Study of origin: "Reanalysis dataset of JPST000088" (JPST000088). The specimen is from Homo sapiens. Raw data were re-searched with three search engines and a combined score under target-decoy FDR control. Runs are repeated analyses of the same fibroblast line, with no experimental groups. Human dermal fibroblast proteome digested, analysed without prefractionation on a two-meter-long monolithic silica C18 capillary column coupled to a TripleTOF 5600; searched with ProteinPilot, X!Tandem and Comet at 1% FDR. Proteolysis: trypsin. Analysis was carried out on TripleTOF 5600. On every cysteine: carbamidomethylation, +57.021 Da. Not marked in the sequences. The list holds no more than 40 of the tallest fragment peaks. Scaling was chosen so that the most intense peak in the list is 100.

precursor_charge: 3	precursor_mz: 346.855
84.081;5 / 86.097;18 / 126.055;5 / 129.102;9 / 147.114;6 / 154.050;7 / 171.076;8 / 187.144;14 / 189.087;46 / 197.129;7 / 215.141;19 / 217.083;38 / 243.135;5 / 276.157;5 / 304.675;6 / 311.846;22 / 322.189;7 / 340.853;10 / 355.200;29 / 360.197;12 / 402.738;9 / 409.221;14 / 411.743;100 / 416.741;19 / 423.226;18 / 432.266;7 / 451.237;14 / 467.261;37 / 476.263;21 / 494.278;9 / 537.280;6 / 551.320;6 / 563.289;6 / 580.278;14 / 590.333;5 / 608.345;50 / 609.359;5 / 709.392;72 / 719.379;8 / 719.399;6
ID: SELTGKFEK [0.99]
Modifications: none | Formula: C46H75N11O16 | Intensity explained: 76% | Bonds covered: 8 of 8 | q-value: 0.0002 | Protein match: Annexin A5 (ANXA5, P08758) | Location: 71-79 | Order not fixed by the main ion series: none
Fragment matches:
84.081;5 [immonium K-NH3] / 86.097;18 [immonium L/I] / 126.055;5 [none] / 129.102;9 [y1-H2O] / 147.114;6 [y1] / 154.050;7 [none] / 171.076;8 [none] / 187.144;14 [int. LT-CO] / 189.087;46 [a2] / 197.129;7 [int. LT-H2O] / 215.141;19 [int. LT] / 217.083;38 [b2] / 243.135;5 [int. EL] / 276.157;5 [y2] / 304.675;6 [y5^2] / 311.846;22 [none] / 322.189;7 [none] / 340.853;10 [precursor-H2O^3] / 355.200;29 [y6^2] / 360.197;12 [none] / 402.738;9 [y7-H2O^2] / 409.221;14 [none] / 411.743;100 [y7^2] / 416.741;19 [none] / 423.226;18 [y3] / 432.266;7 [none] / 451.237;14 [none] / 467.261;37 [y8-H2O^2] / 476.263;21 [y8^2] / 494.278;9 [none] / 537.280;6 [none] / 551.320;6 [y4] / 563.289;6 [none] / 580.278;14 [none] / 590.333;5 [y5-H2O] / 608.345;50 [y5] / 609.359;5 [none] / 709.392;72 [y6] / 719.379;8 [none] / 719.399;6 [none]